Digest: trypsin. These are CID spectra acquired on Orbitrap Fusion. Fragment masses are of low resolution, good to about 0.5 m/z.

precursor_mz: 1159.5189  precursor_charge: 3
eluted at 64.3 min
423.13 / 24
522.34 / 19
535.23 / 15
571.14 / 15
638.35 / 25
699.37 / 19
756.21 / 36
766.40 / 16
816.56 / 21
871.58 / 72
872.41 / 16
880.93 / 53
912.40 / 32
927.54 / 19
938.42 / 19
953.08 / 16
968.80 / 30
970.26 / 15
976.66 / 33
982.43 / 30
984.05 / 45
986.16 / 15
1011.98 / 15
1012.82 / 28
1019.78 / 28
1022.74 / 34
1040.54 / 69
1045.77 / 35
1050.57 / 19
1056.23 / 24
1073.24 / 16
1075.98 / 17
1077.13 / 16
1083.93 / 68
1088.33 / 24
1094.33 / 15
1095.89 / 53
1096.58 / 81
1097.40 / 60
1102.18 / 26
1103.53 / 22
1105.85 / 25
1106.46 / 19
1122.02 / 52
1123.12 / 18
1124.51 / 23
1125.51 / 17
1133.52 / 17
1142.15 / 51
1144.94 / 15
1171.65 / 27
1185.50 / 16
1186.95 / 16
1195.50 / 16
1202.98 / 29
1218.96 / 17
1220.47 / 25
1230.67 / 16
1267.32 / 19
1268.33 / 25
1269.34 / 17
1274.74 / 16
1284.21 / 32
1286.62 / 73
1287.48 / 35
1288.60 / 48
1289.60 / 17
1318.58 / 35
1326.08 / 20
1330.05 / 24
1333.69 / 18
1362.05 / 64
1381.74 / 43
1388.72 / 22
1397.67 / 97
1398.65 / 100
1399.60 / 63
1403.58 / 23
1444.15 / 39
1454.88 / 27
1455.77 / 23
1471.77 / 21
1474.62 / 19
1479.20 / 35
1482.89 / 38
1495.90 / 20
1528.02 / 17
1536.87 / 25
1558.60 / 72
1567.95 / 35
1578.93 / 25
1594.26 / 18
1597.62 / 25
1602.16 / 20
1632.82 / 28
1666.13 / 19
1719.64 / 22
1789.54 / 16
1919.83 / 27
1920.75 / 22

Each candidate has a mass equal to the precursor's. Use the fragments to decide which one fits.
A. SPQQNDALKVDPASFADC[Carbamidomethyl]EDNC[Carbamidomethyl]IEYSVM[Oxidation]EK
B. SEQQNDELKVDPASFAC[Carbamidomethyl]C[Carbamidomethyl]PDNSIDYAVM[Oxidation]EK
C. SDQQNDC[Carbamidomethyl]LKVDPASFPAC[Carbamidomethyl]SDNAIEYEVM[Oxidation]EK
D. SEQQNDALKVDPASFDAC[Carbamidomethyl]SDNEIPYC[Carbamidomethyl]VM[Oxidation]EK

Candidate B. The number of matched b and y ions is 8 for A, 20 for B, 9 for C and 10 for D.

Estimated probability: 99%
Fragment annotation:
y3: 423.13
y4: 522.34
y6: 756.21
y7: 871.58
y10: 1185.50
y12: 1397.67
y12 2+: 699.37
y16 2+: 968.80
y17 2+: 1011.98
y19 2+: 1095.89
y21 2+: 1202.98
y22 2+: 1267.32
b10: 1171.65
b11: 1286.62
b13: 1454.88
b17: 1919.83
b18 2+: 1040.54
b27 2+: 1528.02
b29 2+: 1666.13
y7 iso1: 872.41
b11 iso1: 1287.48
y12 iso1: 1398.65
b13 iso1: 1455.77
b17 iso1: 1920.75